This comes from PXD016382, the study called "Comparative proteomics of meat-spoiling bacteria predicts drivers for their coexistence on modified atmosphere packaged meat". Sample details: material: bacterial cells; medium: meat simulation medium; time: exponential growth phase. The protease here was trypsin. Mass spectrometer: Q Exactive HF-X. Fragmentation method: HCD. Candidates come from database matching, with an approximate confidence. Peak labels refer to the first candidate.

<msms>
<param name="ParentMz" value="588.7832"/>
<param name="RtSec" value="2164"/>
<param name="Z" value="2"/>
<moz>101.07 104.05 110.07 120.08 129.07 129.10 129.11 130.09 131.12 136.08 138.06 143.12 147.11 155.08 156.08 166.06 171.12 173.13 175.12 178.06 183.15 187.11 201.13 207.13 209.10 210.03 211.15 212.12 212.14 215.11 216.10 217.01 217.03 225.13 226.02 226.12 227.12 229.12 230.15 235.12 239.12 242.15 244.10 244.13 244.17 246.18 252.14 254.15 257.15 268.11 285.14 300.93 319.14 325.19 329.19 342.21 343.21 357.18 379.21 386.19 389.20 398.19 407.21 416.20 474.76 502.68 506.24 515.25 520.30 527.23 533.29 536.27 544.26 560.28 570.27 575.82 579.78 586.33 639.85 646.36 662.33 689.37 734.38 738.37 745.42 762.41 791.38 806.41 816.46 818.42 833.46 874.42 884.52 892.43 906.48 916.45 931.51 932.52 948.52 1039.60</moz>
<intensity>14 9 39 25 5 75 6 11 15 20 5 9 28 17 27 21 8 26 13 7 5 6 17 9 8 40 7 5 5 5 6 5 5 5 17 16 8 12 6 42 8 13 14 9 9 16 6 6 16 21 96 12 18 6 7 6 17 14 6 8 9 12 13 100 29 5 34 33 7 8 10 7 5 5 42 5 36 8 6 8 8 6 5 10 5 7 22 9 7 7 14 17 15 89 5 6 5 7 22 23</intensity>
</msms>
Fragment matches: 110.07 (imm. H), 120.08 (imm. F), 129.11 (imm. R), 175.12 (y(1)+), 257.15 (a(2)+), 285.14 (b(2)+), 386.19 (b(3)+), 506.24 (y(9)-H2O++), 515.25 (y(9)++), 533.29 (y(5)+), 579.78 (precursor-H2O++), 662.33 (y(6)+), 791.38 (y(7)+), 874.42 (y(8)-H2O+), 892.43 (y(8)+)
Interpretation: FHTEEGFGPR 0.99
Precursor error: +13.5 ppm | Backbone bonds with an ion: 6 of 9 | Precursor neutral mass: 1175.552 Da